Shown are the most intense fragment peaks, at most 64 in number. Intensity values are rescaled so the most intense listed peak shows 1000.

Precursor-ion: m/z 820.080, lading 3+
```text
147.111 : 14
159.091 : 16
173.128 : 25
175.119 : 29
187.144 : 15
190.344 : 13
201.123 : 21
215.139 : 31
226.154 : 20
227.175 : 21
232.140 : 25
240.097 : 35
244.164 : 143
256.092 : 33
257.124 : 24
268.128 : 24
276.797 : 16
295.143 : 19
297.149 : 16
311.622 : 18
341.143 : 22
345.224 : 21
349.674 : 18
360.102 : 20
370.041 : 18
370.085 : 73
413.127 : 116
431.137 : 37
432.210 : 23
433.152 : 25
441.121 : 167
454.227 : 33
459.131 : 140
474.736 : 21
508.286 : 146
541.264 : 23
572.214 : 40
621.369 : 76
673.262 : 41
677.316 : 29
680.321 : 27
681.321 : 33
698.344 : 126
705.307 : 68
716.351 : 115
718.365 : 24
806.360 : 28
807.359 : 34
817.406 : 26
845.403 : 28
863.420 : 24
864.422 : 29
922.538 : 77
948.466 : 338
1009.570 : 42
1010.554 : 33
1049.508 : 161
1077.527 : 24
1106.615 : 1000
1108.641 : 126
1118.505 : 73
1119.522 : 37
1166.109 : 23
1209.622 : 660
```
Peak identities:
y1: 175.119
y2: 232.140
y3: 345.224
y4: 508.286
y5: 621.369
y8: 922.538
y9: 1009.570
y10: 1106.615
y11: 1209.622
b2: 257.124
b7: 716.351
b8: 863.420
b2-NH3: 240.097
b3-NH3: 341.143
b4-NH3: 454.227
b5-NH3: 541.264
b7-H2O: 698.344
b8-H2O: 845.403
b11-H2O: 1118.505
internal-LS-CO: 173.128
internal-TL-CO: 187.144
internal-LS: 201.123
internal-TL: 215.139
internal-LL: 227.175
Suggested sequence: QQTLSSAFADSLCPSTSLLYLGR (near certain)
PTMs: none
Calculated monoisotopic mass: 2457.2210 Da
Matched intensity: 56%
Bond coverage: 12 of 22
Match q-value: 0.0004
From protein: Serine/threonine-protein kinase/endoribonuclease IRE1 (ERN1, O75460)
Protein positions: 136-158
Organism: Homo sapiens
Precursor neutral mass: 2457.218 Da

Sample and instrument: The sample comes from Homo sapiens. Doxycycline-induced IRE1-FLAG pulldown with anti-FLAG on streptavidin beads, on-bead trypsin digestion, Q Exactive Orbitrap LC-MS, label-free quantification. Recorded for this sample: strain: LS174T; material: colon epithelial cell line. Digestion of the proteins employed trypsin. Which instrument? Q Exactive. Note that fragments of known charge are reported as if singly charged.